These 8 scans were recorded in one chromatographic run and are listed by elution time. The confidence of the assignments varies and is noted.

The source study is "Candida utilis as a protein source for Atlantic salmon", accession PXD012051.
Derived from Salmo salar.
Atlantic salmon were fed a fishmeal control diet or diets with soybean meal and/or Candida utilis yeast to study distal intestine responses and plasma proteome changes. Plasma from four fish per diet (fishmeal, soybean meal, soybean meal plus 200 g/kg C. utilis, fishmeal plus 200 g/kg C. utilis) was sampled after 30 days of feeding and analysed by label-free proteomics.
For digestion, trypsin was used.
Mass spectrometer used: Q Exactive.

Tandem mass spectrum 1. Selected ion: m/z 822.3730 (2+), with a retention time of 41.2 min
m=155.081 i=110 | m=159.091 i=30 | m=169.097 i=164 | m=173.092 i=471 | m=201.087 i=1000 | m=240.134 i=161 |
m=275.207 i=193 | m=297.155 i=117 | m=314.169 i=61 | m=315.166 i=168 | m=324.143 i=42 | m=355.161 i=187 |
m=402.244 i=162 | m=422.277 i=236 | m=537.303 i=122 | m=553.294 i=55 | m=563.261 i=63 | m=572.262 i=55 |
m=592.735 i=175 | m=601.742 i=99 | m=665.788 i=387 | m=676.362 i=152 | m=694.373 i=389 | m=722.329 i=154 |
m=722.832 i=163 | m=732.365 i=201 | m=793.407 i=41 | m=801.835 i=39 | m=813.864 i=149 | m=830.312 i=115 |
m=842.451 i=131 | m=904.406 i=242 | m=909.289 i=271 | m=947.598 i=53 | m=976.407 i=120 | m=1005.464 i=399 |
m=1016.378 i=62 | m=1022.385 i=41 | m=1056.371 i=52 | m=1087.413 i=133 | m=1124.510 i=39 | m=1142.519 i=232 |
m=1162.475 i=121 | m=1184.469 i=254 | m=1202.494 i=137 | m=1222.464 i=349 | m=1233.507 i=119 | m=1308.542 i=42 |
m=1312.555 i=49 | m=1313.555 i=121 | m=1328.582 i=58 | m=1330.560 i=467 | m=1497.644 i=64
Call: AELPAADQC(cam)EDFKK + a sodium ion in place of a proton (+21.982 Da) (site open), probable
Observed mass: 1642.731 Da
Fragment matches: 275.207 (y2) | 422.277 (y3) | 537.303 (y4) | 976.407 (y7) | 1162.475 (y9) | 1233.507 (y10) | 1330.560 (y11) | 665.788 (y11^2) | 722.329 (y12^2) | 201.087 (b2) | 314.169 (b3) | 553.294 (b6) | 1222.464 (b11) | 1497.644 (b13) | 1312.555 (y11-18) | 1313.555 (y11-17) | 173.092 (a2) | 813.864 (precursor-17^2) | 169.097 (internal PA) | 240.134 (internal PAA) | 355.161 (internal PAAD) | 722.832 (y12^2 isotope)

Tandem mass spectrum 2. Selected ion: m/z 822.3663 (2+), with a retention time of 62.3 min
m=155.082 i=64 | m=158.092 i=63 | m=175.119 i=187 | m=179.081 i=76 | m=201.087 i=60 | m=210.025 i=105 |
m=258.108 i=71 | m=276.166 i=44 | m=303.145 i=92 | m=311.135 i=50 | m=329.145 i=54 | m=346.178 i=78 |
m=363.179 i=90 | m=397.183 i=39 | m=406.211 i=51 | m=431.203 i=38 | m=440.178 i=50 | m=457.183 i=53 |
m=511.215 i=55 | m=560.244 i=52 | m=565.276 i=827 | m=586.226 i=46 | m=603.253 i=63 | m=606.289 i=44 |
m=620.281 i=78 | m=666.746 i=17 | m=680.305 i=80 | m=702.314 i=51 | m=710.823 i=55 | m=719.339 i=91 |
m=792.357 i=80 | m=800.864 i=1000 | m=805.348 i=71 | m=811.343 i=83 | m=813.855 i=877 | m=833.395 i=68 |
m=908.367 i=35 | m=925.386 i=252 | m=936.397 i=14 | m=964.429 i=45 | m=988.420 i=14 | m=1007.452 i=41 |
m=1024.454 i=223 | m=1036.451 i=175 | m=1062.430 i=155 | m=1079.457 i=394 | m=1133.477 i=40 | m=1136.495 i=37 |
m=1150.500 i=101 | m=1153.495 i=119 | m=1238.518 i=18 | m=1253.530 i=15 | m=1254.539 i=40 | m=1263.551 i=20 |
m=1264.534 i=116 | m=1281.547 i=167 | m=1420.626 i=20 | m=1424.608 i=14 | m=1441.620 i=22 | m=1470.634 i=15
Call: (carb)-YRQEVNMDAMSTR, probable
Formula: C65H106N22O24S2 | Calculated mass: 1642.7192 Da | Intensity explained: 64% | Backbone bonds with an ion: 11 of 12 | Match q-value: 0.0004 | Observed mass: 1642.718 Da
Fragment matches: 175.119 (y1) | 276.166 (y2) | 565.276 (y5) | 680.305 (y6) | 811.343 (y7) | 925.386 (y8) | 1024.454 (y9) | 1153.495 (y10) | 363.179 (b2) | 620.281 (b4) | 719.339 (b5) | 833.395 (b6) | 964.429 (b7) | 1079.457 (b8) | 1150.500 (b9) | 1281.547 (b10) | 158.092 (y1-17) | 908.367 (y8-17) | 1263.551 (y11-18) | 1264.534 (y11-17) | 1420.626 (y12-17) | 710.823 (y12-17^2) | 603.253 (b4-17) | 702.314 (b5-17) | 1062.430 (b8-17) | 1133.477 (b9-17) | 179.081 (a1) | 813.855 (precursor-17^2) | 258.108 (internal QE)

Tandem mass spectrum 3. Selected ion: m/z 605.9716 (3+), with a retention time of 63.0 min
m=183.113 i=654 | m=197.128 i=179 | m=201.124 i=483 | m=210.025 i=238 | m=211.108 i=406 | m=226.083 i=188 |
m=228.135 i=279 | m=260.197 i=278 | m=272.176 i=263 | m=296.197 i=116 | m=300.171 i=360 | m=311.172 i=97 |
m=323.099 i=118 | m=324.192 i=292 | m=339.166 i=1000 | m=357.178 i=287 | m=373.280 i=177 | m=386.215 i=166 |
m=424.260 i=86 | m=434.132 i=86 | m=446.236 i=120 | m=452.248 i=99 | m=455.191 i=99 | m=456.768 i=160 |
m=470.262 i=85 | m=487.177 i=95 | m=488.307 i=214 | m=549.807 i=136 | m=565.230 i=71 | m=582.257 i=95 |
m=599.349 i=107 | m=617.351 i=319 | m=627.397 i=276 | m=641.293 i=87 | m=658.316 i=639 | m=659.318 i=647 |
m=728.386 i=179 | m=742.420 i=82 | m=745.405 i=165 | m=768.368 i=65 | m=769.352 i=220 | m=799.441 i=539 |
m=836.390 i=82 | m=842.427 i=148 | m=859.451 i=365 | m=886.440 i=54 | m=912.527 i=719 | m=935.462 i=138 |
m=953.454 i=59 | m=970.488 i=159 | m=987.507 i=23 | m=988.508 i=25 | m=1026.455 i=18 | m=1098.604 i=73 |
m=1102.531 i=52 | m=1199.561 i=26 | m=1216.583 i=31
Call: EVQLQNDQNQEDLLK at M+2, secure
Formula: C75H124N22O30 | Calculated mass: 1812.8854 Da | Intensity explained: 44% | Backbone bonds with an ion: 11 of 14 | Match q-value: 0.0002 | Protein match: Leucine-rich repeat-containing protein DDB_G0290503 isoform X1 (LOC106569441, A0ABM3CUI0) | Observed mass: 1814.893 Da (M+2 peak)
Fragment matches: 260.197 (y2) | 373.280 (y3) | 488.307 (y4) | 617.351 (y5) | 745.405 (y6) | 859.451 (y7) | 987.507 (y8) | 1102.531 (y9) | 1216.583 (y10) | 357.178 (b3) | 470.262 (b4) | 599.349 (y5-18) | 300.171 (y5-18^2) | 728.386 (y6-17) | 842.427 (y7-17) | 970.488 (y8-17) | 1199.561 (y10-17) | 211.108 (b2-18) | 339.166 (b3-18) | 452.248 (b4-18) | 201.124 (a2) | 228.135 (internal VQ) | 487.177 (internal NQED) | 988.508 (y8 isotope)

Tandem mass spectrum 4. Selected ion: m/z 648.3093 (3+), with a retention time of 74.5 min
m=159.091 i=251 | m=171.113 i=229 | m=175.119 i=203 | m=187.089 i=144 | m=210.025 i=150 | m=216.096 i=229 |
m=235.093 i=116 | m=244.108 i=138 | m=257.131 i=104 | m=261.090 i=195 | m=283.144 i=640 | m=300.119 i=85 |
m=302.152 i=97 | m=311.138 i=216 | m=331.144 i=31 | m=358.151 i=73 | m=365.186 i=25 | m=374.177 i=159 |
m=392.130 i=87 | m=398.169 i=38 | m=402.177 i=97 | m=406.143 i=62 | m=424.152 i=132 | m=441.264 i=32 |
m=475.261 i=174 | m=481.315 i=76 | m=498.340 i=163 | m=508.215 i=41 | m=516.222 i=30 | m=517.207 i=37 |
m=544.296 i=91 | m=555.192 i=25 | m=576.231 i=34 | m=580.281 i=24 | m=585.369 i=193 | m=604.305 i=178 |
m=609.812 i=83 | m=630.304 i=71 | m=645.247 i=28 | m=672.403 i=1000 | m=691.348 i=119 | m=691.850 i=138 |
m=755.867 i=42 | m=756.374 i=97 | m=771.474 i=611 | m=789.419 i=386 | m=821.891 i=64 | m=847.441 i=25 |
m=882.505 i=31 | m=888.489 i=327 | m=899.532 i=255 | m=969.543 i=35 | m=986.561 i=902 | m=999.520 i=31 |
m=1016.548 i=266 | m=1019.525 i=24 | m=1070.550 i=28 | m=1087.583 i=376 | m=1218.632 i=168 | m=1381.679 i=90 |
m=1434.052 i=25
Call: VAMMEYMAQVK(cam)ETAQR, probable
Formula: C81H135N23O26S3 | Calculated mass: 1941.9111 Da | Intensity explained: 34% | Backbone bonds with an ion: 12 of 15 | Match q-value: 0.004 | Protein match: Apolipoprotein A-I (APOA1, B5XBH3) | Observed mass: 1941.906 Da
Fragment matches: 175.119 (y1) | 475.261 (y4) | 604.305 (y5) | 789.419 (y6) | 888.489 (y7) | 1016.548 (y8) | 1087.583 (y9) | 544.296 (y9^2) | 1218.632 (y10) | 609.812 (y10^2) | 1381.679 (y11) | 691.348 (y11^2) | 755.867 (y12^2) | 171.113 (b2) | 302.152 (b3) | 999.520 (y8-17) | 1070.550 (y9-17) | 331.144 (internal MAQ) | 392.130 (internal MME) | 406.143 (internal MEY-18) | 424.152 (internal MEY) | 555.192 (internal MMEY) | 691.850 (y11^2 isotope)

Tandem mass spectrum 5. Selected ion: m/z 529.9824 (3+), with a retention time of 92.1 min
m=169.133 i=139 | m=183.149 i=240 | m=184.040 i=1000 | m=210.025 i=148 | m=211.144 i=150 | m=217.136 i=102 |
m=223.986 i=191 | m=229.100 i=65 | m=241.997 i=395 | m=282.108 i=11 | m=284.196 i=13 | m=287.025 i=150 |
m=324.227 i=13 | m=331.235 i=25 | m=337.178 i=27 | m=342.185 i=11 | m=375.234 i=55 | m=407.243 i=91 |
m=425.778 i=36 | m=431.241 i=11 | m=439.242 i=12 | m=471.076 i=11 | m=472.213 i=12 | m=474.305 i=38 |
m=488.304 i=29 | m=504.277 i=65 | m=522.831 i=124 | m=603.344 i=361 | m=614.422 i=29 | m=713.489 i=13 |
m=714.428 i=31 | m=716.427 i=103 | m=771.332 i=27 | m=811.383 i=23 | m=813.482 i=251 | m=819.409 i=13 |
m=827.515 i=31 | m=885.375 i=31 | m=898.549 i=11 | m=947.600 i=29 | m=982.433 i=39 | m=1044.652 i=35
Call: LFIRKDPIVITDR at M+2, favoured
Observed mass: 1586.925 Da (M+2 peak)
Fragment matches: 504.277 (y4) | 603.344 (y5) | 716.427 (y6) | 813.482 (y7) | 407.243 (y7^2)

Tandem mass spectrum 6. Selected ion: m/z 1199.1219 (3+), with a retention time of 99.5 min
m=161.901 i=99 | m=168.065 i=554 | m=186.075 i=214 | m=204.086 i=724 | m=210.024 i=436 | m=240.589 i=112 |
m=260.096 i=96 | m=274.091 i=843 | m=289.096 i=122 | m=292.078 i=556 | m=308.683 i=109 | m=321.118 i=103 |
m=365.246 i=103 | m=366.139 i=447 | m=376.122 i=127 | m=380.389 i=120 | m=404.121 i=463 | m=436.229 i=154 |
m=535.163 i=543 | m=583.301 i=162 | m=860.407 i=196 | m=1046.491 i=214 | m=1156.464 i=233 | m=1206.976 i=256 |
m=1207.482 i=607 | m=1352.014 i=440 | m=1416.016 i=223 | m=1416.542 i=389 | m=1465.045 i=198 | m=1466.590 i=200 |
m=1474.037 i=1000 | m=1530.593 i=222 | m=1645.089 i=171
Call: MC(cam)QDIDEC(cam)ETGN(deam)NC(cam)REDEMC(cam)WNYFGGFR at M+1, uncertain; MC(cam)QDIDEC(cam)ETGNN(deam)C(cam)REDEMC(cam)WNYFGGFR at M+1, uncertain
Observed mass: 3594.344 Da (M+1 peak)
Fragment matches for the first candidate: 436.229 (y4) | 583.301 (y5) | 860.407 (y7) | 1046.491 (y8) | 1466.590 (y11) | 1207.482 (y19^2) | 1352.014 (y21^2) | 1416.542 (y22^2) | 1474.037 (y23^2) | 1530.593 (y24^2) | 292.078 (b2) | 535.163 (b4) | 1465.045 (y23-18^2) | 289.096 (internal C(cam)Q) | 404.121 (internal C(cam)QD)

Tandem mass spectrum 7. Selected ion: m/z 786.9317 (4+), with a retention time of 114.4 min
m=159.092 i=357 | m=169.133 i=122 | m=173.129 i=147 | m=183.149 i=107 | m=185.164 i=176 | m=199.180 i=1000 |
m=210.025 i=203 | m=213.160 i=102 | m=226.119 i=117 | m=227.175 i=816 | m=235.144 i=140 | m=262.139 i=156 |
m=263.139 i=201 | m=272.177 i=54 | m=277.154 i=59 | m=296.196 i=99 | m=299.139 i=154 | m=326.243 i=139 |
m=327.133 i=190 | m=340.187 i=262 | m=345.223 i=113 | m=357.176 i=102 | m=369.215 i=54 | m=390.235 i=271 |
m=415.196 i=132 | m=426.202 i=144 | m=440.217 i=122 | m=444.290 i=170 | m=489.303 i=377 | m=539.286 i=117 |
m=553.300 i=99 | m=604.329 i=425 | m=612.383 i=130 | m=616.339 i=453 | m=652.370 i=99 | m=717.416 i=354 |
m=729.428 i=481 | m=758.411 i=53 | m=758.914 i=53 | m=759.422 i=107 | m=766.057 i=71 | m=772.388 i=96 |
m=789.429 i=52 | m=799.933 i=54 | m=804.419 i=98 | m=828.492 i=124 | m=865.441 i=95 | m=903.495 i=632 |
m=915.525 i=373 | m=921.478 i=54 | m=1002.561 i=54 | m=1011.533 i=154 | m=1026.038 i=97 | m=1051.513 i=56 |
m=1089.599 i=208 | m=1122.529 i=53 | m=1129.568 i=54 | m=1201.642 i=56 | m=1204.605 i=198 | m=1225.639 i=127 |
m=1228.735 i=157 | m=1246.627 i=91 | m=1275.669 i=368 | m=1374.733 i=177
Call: LLVYYILHGEKTPELVADSVWIDVKDK at M+1, secure
Formula: C148H231N33O42 | Calculated mass: 3142.6954 Da | Intensity explained: 64% | Backbone bonds with an ion: 16 of 26 | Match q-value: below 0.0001 | Protein match: Complement C5 isoform X1 (c5, A0A1S3PRG9) | Observed mass: 3143.698 Da (M+1 peak)
Fragment matches: 262.139 (y2) | 390.235 (y3) | 604.329 (y5) | 717.416 (y6) | 903.495 (y7) | 1002.561 (y8) | 1089.599 (y9) | 1204.605 (y10) | 1275.669 (y11) | 1374.733 (y12) | 758.411 (y26^4) | 227.175 (b2) | 326.243 (b3) | 489.303 (b4) | 652.370 (b5) | 1201.642 (b10) | 799.933 (y14-18^2) | 199.180 (a2) | 185.164 (internal LV-28) | 213.160 (internal LV) | 235.144 (internal VY-28) | 263.139 (internal VY) | 277.154 (internal YI) | 299.139 (internal YY-28) | 327.133 (internal YY) | 340.187 (internal PEL) | 415.196 (internal WID) | 426.202 (internal VYY) | 440.217 (internal YYI) | 539.286 (internal LVYY) | 553.300 (internal YYIL) | 159.092 (immonium W)

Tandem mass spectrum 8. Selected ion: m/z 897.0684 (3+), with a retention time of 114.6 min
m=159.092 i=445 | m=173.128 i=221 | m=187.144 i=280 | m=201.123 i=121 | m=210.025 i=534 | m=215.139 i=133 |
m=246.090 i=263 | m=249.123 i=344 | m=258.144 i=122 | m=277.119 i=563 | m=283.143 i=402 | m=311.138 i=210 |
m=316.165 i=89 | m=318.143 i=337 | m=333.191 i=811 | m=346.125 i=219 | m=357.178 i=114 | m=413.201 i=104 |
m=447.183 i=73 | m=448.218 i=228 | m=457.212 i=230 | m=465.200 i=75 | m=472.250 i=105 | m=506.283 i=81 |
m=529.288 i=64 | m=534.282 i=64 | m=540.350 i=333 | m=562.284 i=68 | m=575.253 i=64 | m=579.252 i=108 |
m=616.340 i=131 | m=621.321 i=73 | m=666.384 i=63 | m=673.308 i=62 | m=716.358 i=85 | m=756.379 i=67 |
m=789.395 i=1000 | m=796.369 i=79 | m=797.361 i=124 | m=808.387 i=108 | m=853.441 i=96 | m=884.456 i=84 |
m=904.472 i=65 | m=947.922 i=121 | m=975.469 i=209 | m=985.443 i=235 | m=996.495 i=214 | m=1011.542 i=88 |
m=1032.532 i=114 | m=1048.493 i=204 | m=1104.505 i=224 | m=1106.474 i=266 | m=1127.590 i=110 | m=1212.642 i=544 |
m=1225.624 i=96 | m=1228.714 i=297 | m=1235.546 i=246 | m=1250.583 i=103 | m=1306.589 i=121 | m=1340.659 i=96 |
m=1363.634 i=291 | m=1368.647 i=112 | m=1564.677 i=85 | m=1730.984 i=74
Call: STFEESITEDSVKMEADPLMDWK at M+1, secure
Formula: C116H178N26O43S2 | Calculated mass: 2687.1983 Da | Intensity explained: 38% | Backbone bonds with an ion: 11 of 22 | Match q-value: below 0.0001 | Protein match: Transferrin receptor protein 1 (tfr1a, A0A1S3QWQ7) | Observed mass: 2688.183 Da (M+1 peak)
Fragment matches: 333.191 (y2) | 448.218 (y3) | 579.252 (y4) | 789.395 (y6) | 975.469 (y8) | 1104.505 (y9) | 1235.546 (y10) | 1363.634 (y11) | 947.922 (y16^2) | 1250.583 (y21^2) | 465.200 (b4) | 316.165 (y2-17) | 673.308 (y11-18^2) | 318.143 (b3-18) | 447.183 (b4-18) | 346.125 (internal EES) | 457.212 (internal DPLM) | 159.092 (immonium W)